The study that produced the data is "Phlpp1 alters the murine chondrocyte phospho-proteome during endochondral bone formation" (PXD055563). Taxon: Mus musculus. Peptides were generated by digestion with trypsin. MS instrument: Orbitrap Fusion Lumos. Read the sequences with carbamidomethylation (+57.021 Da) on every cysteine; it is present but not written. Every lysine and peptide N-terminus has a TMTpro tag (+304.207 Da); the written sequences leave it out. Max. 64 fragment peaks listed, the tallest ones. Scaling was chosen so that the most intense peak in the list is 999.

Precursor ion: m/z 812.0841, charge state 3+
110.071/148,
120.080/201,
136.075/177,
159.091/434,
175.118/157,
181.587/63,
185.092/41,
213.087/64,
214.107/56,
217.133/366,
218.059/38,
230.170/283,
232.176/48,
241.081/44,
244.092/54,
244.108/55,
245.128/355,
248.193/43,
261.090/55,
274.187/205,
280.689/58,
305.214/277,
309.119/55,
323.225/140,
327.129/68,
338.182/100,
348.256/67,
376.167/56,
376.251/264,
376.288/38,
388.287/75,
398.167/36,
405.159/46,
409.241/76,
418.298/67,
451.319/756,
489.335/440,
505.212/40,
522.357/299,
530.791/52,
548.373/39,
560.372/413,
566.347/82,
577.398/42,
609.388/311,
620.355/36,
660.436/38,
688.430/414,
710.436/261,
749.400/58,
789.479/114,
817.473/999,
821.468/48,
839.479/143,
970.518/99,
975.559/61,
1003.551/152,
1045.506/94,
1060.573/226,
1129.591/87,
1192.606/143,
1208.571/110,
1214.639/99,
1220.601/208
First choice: ALAQEWGCPFMETSAK
Confidence: secure
Error: -0.5 ppm; Share of listed intensity explained: 73%; Residues the ladder does not order: P9-F10
Marked peaks:
y(1) 451.32
y(2) 522.36
y(3) 609.39
y(4) 710.44
y(5) 839.48
y(6) 970.52
y(8) 1214.64
b(1) 376.25
b(2) 489.34
b(3) 560.37
b(4) 688.43
b(5) 817.47
b(6) 1003.55
b(7) 1060.57
b(8) 1220.60
y(5)-H2O 821.47
a(1) 348.26
a(4) 660.44
a(5) 789.48
a(6) 975.56
a(8) 1192.61
int PF-CO 217.13
int GC 218.06
int WG 244.11
int PF 245.13
int ME 261.09
int PFM 376.17
int CPF 405.16
int PFME 505.21
imm(F) 120.08
imm(W) 159.09
cleaved tag 305.21